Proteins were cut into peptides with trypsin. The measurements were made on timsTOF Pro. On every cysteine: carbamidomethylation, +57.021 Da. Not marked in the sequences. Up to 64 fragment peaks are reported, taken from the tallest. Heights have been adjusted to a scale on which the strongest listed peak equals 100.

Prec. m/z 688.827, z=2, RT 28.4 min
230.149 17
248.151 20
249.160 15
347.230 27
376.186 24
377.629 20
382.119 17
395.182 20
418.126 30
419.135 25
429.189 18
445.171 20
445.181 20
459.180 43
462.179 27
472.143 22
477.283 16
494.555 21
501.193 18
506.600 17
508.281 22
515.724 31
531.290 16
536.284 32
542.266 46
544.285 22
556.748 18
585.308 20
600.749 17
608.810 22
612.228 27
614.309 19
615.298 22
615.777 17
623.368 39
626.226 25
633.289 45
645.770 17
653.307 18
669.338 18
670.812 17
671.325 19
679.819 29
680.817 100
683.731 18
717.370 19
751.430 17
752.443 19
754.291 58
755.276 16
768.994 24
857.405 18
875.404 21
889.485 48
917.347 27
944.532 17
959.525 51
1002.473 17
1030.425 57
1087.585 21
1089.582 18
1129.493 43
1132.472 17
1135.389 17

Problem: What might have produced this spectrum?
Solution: CEQAHQYLVTK, 99%

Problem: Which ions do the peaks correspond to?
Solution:
y2-H2O: 230.149
y3: 347.230
b7(2+): 459.180
b4-NH3: 472.143
b8(2+): 515.724
int(HQYL): 542.266
y9(2+): 544.285
b9-NH3(2+): 556.748
y10(2+): 608.810
b10(2+): 615.777
y5: 623.368
b5: 626.226
prec-H2O(2+): 679.819
y6: 751.430
b6: 754.291
b7: 917.347
y8: 959.525
b8: 1030.425
y9: 1087.585
b9: 1129.493

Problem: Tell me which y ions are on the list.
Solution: y3, y5, y6, y8, y9 and y10.

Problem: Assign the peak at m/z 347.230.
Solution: m/z 347.230: y3, the last 3 residues (VTK), charge 1+.

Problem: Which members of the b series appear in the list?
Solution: b5, b6, b7, b8, b9 and b10.

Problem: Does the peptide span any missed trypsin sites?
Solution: No missed cleavages.